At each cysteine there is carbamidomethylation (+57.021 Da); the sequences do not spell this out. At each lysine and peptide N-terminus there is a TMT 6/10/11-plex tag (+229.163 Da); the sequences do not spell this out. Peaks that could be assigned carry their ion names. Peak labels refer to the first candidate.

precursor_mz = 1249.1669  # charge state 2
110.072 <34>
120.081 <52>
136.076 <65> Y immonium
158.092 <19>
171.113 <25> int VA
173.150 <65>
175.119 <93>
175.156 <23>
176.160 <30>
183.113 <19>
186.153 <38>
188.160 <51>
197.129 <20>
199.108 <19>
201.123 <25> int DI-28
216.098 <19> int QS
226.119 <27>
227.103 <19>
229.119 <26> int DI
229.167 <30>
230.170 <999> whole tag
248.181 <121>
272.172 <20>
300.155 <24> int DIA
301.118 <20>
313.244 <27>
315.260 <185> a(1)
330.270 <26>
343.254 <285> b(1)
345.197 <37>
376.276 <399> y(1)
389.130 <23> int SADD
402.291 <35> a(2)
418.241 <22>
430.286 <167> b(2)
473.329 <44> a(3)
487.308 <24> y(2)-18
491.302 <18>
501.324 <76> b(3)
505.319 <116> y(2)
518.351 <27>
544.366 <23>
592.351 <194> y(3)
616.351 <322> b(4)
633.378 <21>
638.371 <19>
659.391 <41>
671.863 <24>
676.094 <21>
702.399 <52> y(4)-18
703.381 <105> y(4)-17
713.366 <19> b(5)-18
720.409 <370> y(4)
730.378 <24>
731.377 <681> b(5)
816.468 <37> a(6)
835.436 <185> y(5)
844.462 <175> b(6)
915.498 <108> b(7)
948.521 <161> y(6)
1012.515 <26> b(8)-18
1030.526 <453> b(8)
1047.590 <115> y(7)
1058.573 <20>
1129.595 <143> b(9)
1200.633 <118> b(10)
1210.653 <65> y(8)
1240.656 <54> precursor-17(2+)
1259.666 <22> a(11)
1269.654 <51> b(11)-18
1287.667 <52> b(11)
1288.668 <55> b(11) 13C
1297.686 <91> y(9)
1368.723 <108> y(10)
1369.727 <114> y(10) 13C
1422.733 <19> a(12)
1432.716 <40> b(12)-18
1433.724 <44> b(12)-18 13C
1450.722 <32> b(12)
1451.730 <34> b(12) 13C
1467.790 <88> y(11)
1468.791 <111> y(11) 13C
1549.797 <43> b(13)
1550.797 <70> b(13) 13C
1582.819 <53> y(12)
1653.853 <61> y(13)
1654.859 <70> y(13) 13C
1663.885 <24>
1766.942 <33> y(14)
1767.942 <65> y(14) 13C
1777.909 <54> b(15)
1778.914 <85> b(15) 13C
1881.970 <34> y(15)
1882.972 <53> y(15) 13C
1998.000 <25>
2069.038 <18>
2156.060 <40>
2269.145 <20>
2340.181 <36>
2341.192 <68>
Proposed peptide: LSADDIADVASYVLDQSEK
How sure: very high
Formula: C103[13C]8H179N23[15N]2O39
Monoisotopic mass: 2496.3001 Da
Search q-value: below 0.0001
Protein's organism: Synechococcus elongatus
Measured neutral mass: 2496.319 Da
Stretches of unproven order: none

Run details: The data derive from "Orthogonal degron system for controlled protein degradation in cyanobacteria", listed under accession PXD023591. The sample material stems from Synechococcus elongatus PCC 7942 = FACHB-805. Recorded for this sample: strain: PCC 7942; method: TMT labelling, nanoLC-MS/MS Q Exactive HF-X, HCD DDA; mixed conditions: uninduced, 2 h induced, 4 h induced degron system (3 replicates each). Digested with trypsin.